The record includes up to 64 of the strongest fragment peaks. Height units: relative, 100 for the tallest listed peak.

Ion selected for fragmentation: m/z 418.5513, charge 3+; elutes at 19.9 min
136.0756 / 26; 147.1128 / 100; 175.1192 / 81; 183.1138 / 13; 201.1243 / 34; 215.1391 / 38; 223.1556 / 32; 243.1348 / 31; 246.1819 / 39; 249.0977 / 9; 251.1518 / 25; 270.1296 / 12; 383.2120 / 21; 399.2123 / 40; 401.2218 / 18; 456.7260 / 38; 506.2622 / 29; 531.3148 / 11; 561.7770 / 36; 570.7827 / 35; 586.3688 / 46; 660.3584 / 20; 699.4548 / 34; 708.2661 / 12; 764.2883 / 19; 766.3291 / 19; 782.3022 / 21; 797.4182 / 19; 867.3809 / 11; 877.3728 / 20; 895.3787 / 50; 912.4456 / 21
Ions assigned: 147.1128: y1 +K, 246.1819: y2 +V, 531.3148: y5 +DGI, 660.3584: y6 +E, 797.4182: y7 +H, 399.2123: y7²⁺, 912.4456: y8 +D, 456.7260: y8²⁺, 506.2622: y9²⁺ +V, 570.7827: y10²⁺ +E, 243.1348: b2 +IE, 895.3787: b8, 561.7770: y10-H2O²⁺, 877.3728: b8-H2O, 215.1391: a2, 867.3809: a8
Assignment: IEVDHEDGIVK
Chance of being right: 0.99
Modifications: none | Elemental formula: C54H88N14O20 | Monoisotopic mass: 1252.6299 Da | Precursor mass error: +1.7 ppm | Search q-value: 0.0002 | Observed mass: 1252.632 Da | Order taken from the database: D7-G8

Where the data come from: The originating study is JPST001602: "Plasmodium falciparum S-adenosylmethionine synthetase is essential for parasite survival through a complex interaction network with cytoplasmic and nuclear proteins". Proteolysis: trypsin. The spectra were recorded with HCD fragmentation.